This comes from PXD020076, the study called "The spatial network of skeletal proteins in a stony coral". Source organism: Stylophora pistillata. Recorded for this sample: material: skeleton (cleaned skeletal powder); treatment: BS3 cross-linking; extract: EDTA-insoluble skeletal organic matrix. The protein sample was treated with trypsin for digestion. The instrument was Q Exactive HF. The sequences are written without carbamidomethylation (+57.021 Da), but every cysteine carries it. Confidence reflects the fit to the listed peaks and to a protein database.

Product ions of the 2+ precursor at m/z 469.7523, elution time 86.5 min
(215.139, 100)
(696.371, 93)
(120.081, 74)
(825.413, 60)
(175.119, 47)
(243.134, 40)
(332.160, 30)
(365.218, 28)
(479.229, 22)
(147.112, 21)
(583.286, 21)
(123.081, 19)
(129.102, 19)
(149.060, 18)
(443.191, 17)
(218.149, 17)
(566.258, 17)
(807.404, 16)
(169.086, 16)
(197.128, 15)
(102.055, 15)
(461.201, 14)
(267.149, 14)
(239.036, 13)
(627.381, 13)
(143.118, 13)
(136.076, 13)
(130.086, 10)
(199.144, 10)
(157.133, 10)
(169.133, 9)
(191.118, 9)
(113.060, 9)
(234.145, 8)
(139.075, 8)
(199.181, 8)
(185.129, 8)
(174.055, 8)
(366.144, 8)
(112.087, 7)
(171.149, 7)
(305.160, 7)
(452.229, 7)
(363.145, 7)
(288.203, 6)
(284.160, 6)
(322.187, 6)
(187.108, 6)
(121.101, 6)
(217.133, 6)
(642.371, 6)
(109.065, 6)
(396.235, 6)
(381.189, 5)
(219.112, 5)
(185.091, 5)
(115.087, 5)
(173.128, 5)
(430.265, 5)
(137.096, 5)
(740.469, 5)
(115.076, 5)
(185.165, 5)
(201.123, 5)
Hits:
1. LELW(diox)FAK [probable]
Chemical formula: C46H67N9O12
Calculated mass: 937.4909 Da
Precursor mass error: -0.9 ppm
Matched intensity: 62%
Cleavages seen: 6 of 6
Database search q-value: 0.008
Organism: Stylophora pistillata
Observed mass: 937.490 Da
Residues whose order the peaks leave open: none
Interpreted peaks: imm(E) (102.055) | imm(F) (120.081) | y1-H2O (129.102) | y1-NH3 (130.086) | y1 (147.112) | internal-FA-CO (191.118) | y2-NH3 (201.123) | a2 (215.139) | y2 (218.149) | internal-FA (219.112) | b2 (243.134) | internal-LW(diox) (332.160) | y3 (365.218) | internal-W(diox)F (366.144) | internal-ELW(diox)-H2O (443.191) | internal-ELW(diox) (461.201) | internal-LW(diox)F (479.229) | y4-NH3 (566.258) | y4 (583.286) | y5 (696.371) | y6-H2O (807.404) | y6 (825.413)